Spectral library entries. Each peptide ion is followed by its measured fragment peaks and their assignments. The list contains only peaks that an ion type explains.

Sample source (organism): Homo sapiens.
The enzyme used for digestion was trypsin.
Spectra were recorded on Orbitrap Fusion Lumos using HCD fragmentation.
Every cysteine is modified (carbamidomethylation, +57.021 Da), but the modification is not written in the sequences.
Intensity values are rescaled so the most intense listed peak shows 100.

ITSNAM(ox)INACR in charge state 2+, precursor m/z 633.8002
175.119 38 y1
187.144 70 a2
197.129 27 b2-H2O
215.139 32 b2
284.161 27 b3-H2O
335.148 16 y2
406.186 24 y3
520.231 61 y4
716.352 51 y6-CH4SO
780.347 26 y6
787.392 59 y7-CH4SO
851.388 53 y7
988.462 100 y9-CH4SO
1052.463 58 y9
1053.459 71 y9 iso1
1089.507 31 y10-CH4SO
1153.514 26 y10
Posterior probability: 99%

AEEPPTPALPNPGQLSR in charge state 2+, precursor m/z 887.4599
169.098 10 internal PA
171.113 12 internal PT-CO
173.092 15 a2
175.120 10 y1
181.098 7 internal PT-H2O
199.108 13 internal PT
201.087 18 b2
212.103 9 internal PN
227.102 9 internal EP
278.149 8 internal PPT-H2O
282.182 9 internal PAL
296.160 25 internal PPT
367.197 8 internal PTPA
375.237 6 y3
422.241 11 internal LPNP
434.735 7 y8^2+
464.250 7 internal PPTPA
575.323 14 y11^2+
577.333 8 internal PPTPAL
657.368 15 y6
713.896 5 y14-H2O^2+
714.383 6 y14-NH3^2+
722.901 94 y14^2+
771.403 6 y7
868.466 84 y8
906.464 6 b9
981.555 13 y9
1149.639 100 y11
1250.697 12 y12
1347.742 43 y13
1444.787 8 y14
Posterior probability: 99%

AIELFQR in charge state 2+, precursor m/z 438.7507
120.081 38 imm F
157.133 100 a2
175.119 34 y1
185.127 20 b2
303.178 23 y2
450.251 21 y3
563.334 29 y4
692.371 47 y5
Posterior probability: 99%

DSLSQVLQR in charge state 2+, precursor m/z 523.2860
101.071 13 imm Q
158.092 10 y1-NH3
175.071 16 a2
175.118 62 y1
203.065 18 b2
298.139 20 b3-H2O
303.177 15 y2
315.167 13 internal SQV
416.261 27 y3
515.330 29 y4
643.388 30 y5
713.391 10 y6-NH3
730.421 100 y6
843.501 17 y7
Posterior probability: 99%